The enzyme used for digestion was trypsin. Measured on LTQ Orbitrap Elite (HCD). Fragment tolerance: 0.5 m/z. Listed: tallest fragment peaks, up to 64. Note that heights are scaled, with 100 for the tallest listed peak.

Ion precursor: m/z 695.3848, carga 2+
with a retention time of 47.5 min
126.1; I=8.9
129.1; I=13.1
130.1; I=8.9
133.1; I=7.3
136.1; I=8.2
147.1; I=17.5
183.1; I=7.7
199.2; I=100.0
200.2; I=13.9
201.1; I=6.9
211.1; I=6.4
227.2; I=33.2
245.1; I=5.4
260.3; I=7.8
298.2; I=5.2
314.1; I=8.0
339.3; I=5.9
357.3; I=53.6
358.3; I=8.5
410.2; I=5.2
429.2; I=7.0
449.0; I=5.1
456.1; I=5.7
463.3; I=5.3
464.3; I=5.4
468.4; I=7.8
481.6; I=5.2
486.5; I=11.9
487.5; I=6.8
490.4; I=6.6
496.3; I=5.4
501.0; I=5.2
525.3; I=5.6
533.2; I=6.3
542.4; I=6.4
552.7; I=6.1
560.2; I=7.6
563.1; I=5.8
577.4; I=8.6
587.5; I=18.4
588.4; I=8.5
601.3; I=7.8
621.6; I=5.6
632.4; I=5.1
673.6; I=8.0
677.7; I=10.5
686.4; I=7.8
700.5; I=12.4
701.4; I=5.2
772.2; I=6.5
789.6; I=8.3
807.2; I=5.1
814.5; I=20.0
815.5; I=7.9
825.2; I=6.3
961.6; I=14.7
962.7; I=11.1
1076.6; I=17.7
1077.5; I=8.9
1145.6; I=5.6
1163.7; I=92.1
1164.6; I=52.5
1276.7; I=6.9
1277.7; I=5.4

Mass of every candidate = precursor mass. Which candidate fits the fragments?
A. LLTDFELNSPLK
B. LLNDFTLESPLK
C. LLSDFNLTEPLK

It is C, LLSDFNLTEPLK. How many b and y ions match? 6 for A, 9 for B and 15 for C.

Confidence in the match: confident, 99%
Peak identities: y1-H2O 129.1, y1 147.1, a2 199.2, b2 227.2, y2 260.3, b3 314.1, y3-H2O 339.3, y3 357.3, y3 isotope 358.3, b4 429.2, y4-H2O 468.4, y4 486.5, y5 587.5, y5 isotope 588.4, precursor-H2O^2 686.4, y6 700.5, y6 isotope 701.4, y7 814.5, y7 isotope 815.5, y8 961.6, y8 isotope 962.7, y9 1076.6, y9 isotope 1077.5, y10-H2O 1145.6, y10 1163.7, y10 isotope 1164.6, y11 1276.7, y11 isotope 1277.7